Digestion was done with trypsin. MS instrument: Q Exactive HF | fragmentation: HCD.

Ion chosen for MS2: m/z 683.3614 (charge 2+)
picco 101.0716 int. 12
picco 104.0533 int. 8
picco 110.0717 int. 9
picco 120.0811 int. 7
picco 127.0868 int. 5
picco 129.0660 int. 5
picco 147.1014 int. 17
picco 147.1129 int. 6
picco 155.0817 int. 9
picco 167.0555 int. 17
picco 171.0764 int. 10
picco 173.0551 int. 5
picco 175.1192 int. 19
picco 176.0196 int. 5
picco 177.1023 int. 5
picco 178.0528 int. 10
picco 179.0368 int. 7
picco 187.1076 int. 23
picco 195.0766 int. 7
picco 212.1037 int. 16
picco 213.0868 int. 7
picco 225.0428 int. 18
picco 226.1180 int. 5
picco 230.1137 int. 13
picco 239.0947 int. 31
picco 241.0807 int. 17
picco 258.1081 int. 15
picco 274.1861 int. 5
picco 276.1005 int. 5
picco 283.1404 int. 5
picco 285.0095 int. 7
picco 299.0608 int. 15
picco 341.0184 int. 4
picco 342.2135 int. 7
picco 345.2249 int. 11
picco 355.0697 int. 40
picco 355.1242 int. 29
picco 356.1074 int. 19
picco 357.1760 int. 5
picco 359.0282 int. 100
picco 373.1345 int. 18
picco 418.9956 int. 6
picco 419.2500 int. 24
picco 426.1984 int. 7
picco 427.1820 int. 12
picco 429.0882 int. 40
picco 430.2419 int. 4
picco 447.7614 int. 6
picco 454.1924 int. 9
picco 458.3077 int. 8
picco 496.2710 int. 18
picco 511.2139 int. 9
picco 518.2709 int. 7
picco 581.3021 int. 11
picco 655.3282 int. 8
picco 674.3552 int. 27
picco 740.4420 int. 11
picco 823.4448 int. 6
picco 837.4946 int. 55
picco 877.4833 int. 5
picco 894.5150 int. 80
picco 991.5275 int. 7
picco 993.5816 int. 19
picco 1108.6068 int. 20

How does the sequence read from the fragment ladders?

Precursor: m/z 683.3614; charge: 2+; neutral mass: 1364.708 Da.

y series, read from the C-terminus, beginning at water plus a proton (19.018):
y1 175.1192: +156.1014 = R
y2 274.1861: +99.0669 = V
y3 345.2249: +71.0388 = A
y4 458.3077: +113.0828 = L/I
y 740.4420: +282.1343 = an unresolved gap
y 837.4946: +97.0526 = P
y 894.5150: +57.0204 = G
y 993.5816: +99.0666 = V
y 1108.6068: +115.0252 = D
Mass difference, last y ion to MH+: 257.11 = a gap (could be A + W, or E + Q, in either order)

b ladder from the N-terminus, baseline proton = 1.007:
b2 258.1081: +257.1008 = a gap (could be A + W, or C(+57.02) + P, or E + Q, in either order)
b3 373.1345: +115.0264 = D

From these steps alone: {257.1008}DVGP{282.1343}LAVR. Any L could be I.

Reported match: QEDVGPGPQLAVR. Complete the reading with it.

257.1008 Da is QE, whose residues add up to 257.101.
282.1343 Da is GPQ, whose residues add up to 282.133.
The peptide's calculated mass is 1364.705 Da.

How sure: very strong, 99%
Fragment matches: 894.5150 = y9, 837.4946 = y8, 355.1242 = b3-H2O, 674.3552 = p-H2O++, 419.2500 = y8++, 1108.6068 = y11, 175.1192 = y1, 356.1074 = b3-NH3, 993.5816 = y10, 373.1345 = b3, 241.0807 = b2-NH3, 212.1037 = internal GPG, 258.1081 = b2, 230.1137 = a2, 101.0716 = a1, 740.4420 = y7, 345.2249 = y3, 511.2139 = b5-H2O, 454.1924 = b4-H2O, 155.0817 = internal GP, 458.3077 = y4, 342.2135 = y6++, 447.7614 = y9++, 283.1404 = internal GPQ, 226.1180 = internal PQ, 877.4833 = y9-NH3, 274.1861 = y2, 127.0868 = internal GP-CO